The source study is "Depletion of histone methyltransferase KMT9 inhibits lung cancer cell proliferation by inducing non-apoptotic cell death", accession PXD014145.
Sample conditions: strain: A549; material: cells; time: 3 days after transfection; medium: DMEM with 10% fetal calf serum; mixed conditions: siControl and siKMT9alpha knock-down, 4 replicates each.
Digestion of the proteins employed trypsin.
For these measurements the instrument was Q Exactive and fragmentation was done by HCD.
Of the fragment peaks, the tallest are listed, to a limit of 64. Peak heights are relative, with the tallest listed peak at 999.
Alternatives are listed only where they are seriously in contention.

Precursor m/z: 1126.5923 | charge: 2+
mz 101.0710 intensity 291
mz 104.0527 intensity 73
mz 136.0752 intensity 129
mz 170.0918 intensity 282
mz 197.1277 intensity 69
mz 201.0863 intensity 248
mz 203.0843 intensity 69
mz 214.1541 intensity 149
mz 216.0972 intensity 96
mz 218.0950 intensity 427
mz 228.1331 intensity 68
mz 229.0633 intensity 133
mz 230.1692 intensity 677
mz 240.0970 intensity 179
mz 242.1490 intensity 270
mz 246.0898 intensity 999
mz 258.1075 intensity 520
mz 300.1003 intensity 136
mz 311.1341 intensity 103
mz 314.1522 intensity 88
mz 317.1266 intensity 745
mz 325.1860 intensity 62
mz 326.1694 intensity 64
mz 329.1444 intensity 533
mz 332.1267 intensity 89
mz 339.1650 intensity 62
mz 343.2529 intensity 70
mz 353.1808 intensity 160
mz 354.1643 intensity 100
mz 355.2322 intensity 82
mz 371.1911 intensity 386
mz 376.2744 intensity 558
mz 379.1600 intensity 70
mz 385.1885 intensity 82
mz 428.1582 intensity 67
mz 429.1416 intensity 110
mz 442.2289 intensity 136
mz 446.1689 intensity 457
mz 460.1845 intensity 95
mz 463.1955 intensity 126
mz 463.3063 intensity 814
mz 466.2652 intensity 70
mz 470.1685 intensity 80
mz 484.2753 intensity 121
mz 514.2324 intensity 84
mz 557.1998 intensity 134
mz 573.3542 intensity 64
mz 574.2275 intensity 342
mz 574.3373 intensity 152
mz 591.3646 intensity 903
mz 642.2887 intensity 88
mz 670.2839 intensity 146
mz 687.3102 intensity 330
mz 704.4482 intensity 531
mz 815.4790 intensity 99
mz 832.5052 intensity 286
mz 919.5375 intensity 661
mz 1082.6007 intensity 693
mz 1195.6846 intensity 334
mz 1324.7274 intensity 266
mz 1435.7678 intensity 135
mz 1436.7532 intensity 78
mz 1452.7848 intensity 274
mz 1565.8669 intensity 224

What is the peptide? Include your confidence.
NMAEQIIQEIYSQIQSK[TMT6plex] (high, 99%)

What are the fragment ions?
{"101.0710": "immonium Q", "104.0527": "immonium M", "136.0752": "immonium Y", "201.0863": "AE internal", "203.0843": "MA internal", "214.1541": "QI-CO internal", "216.0972": "SQ internal", "218.0950": "a(2)", "229.0633": "b(2)-NH3", "230.1692": "whole tag", "240.0970": "EQ-H2O internal", "242.1490": "QI internal", "246.0898": "b(2)", "258.1075": "EQ internal", "300.1003": "b(3)-NH3", "311.1341": "AEQ-H2O internal", "317.1266": "b(3)", "329.1444": "AEQ internal", "332.1267": "MAE internal", "353.1808": "EQI-H2O internal", "355.2322": "QII internal", "371.1911": "EQI internal", "376.2744": "y(1)", "379.1600": "YSQ internal", "428.1582": "b(4)-H2O", "429.1416": "b(4)-NH3", "442.2289": "AEQI internal", "446.1689": "b(4)", "460.1845": "MAEQ internal", "463.3063": "y(2)", "484.2753": "EQII internal", "557.1998": "b(5)-NH3", "573.3542": "y(3)-H2O", "574.2275": "b(5)", "574.3373": "y(3)-NH3", "591.3646": "y(3)", "670.2839": "b(6)-NH3", "687.3102": "b(6)", "704.4482": "y(4)", "815.4790": "y(5)-NH3", "832.5052": "y(5)", "919.5375": "y(6)", "1082.6007": "y(7)", "1195.6846": "y(8)", "1324.7274": "y(9)", "1435.7678": "y(10)-NH3", "1452.7848": "y(10)", "1565.8669": "y(11)"}

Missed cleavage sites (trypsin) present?
No missed cleavages.